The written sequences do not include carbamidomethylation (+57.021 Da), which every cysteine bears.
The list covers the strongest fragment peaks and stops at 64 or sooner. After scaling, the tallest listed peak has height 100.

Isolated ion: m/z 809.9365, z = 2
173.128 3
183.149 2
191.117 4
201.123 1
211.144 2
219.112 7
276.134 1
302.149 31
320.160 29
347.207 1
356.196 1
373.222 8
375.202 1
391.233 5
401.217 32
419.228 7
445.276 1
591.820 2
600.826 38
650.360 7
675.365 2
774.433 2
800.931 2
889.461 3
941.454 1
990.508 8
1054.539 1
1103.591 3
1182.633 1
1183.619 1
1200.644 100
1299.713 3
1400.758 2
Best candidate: AFTVPITDVTENALK [0.99]
Formula: C73H119N17O24; Cleavages seen: 9 of 14; Residues whose order the peaks leave open: A1-F2, T10-E11, N12-K15
Ion assignments:
173.128,int(TV-CO)
183.149,int(PI-CO)
191.117,a(2)
201.123,int(TV)
211.144,int(PI)
219.112,b(2)
302.149,b(3)-H2O
320.160,b(3)
391.233,a(4)
401.217,b(4)-H2O
419.228,b(4)
445.276,y(4)
591.820,y(11)-H2O^2+
600.826,y(11)^2+
650.360,y(12)^2+
675.365,y(6)
774.433,y(7)
800.931,p-H2O^2+
889.461,y(8)
990.508,y(9)
1103.591,y(10)
1182.633,y(11)-H2O
1183.619,y(11)-NH3
1200.644,y(11)
1299.713,y(12)
1400.758,y(13)

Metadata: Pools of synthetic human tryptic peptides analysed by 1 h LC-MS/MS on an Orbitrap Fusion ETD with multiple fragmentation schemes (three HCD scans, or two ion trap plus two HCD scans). The sample: run type: standard. Fragmentation: HCD. Source: synthetic peptides.